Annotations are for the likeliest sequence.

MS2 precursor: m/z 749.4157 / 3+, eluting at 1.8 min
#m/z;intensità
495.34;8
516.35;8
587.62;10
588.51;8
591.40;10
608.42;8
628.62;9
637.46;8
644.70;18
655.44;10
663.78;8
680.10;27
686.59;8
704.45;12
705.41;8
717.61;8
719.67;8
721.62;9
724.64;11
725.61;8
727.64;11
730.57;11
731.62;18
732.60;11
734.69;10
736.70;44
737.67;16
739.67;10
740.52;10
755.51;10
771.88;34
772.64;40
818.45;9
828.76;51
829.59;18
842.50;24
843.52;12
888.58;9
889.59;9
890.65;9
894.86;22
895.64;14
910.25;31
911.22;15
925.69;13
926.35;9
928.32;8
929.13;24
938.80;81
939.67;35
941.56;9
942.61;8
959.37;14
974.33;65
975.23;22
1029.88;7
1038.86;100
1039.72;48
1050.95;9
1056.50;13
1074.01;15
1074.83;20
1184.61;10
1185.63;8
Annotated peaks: b(6) = 591.40 | y(11)^2 = 644.70 | y(12)^2 = 680.10 | b(7) = 704.45 | y(13)^2 = 736.70 | y(14)^2 = 771.88 | y(15)^2 = 828.76 | b(9) = 888.58 | y(16)^2 = 910.25 | y(17)^2 = 938.80 | y(18)^2 = 974.33 | y(19)^2 = 1038.86 | y(20)^2 = 1074.01
First choice: VAEAGYIAIALNDTTEVVIKR, confident, 99%
Elemental formula: C100H168N26O32; Explained intensity: 42%; Bond coverage: 10 of 20; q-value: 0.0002; Neutral mass: 2245.225 Da

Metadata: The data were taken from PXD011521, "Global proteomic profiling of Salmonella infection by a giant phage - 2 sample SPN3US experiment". The digesting enzyme was trypsin. Measurements were performed with LTQ Orbitrap Velos as the instrument. MS2 resolution: low (0.5 m/z tolerance).